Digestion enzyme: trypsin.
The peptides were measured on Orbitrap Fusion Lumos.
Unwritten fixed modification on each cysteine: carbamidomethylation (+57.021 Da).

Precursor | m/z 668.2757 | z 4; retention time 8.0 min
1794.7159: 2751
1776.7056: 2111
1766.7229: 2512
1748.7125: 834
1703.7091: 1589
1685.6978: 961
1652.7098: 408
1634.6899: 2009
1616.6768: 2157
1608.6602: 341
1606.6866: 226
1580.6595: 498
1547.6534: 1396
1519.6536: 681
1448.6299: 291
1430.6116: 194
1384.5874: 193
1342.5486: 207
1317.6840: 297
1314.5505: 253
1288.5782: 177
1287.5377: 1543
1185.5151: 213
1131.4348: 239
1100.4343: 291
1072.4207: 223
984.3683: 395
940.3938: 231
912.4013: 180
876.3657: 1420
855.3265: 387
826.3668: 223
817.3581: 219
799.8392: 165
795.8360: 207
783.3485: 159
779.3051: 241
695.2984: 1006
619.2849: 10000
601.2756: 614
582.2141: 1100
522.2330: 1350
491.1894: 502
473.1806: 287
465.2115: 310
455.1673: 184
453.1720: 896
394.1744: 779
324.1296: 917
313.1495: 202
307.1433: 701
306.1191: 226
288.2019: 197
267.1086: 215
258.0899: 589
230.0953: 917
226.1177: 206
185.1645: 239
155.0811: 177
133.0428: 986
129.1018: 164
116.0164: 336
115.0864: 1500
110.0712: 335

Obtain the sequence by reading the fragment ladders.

The precursor ion (m/z 668.2757, charge 4+) has a neutral mass of 2669.074 Da.

The y ladder begins at 19.018 (water plus a proton) and is read from the C-terminus:
y2 307.1433: +288.1255 = a mass that would fit C(+57.02) + K
y3 394.1744: +87.0311 = S
y4 465.2115: +71.0371 = A
y5 522.2330: +57.0215 = G
y6 619.2849: +97.0519 = P
y8 876.3657: +257.0808 = a mass that would fit C(+57.02) + P
Spacing between the final y ion and MH+: 1793.72 = an open gap

b ladder (N-terminus first), start = proton (1.007):
b 324.1296: +323.1223 = a mass that would fit H + W
b 453.1720: +129.0424 = E
b 582.2141: +129.0421 = E
b 695.2984: +113.0843 = L/I
b 855.3265: +160.0281 = C(+57.02)
b 984.3683: +129.0418 = E
b 1131.4348: +147.0665 = F
b 1287.5377: +156.1029 = R
b 1384.5874: +97.0497 = P
b 1547.6534: +163.0660 = Y
b 1634.6899: +87.0365 = S
b 1794.7159: +160.0260 = C(+57.02)

These singly charged ions give only part of the sequence: [323.1223]EELCEFRPYSC[257.0808]PGAS[288.1255]. L is written for L/I.

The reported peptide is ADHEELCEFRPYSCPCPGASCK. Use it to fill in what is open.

The gap of 323.1223 is ADH, calculated 323.123.
The gap of 257.0808 is PC(+57.02), calculated 257.083.
The gap of 288.1255 is C(+57.02)K, calculated 288.126.
The whole peptide comes to 2669.077 Da, against 2669.074 measured.

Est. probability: 99%
Peak annotations: 619.2849: y6+, 1794.7159: b14+, 1766.7229: a14+, 1616.6768: b13-H2O+, 1776.7056: b14-H2O+, 1634.6899: b13+, 1287.5377: b10+, 876.3657: y8+, 1547.6534: b12+, 522.2330: y5+, 582.2141: b5+, 695.2984: b6+, 133.0428: immonium C(cam), 324.1296: b3+, 230.0953: CP-CO internal, 453.1720: b4+, 394.1744: y3+, 307.1433: y2+, 1519.6536: a12+, 601.2756: y6-H2O+, 258.0899: CP internal, 984.3683: b8+, 855.3265: b7+, 110.0712: immonium H, 465.2115: y4+, 473.1806: PGASC internal, 1131.4348: b9+, 1606.6866: a13+, 306.1191: b3-H2O+, 267.1086: HE internal, 226.1177: PGA internal, 313.1495: PGAS internal, 1384.5874: b11+, 155.0811: PG internal, 129.1018: y1-H2O+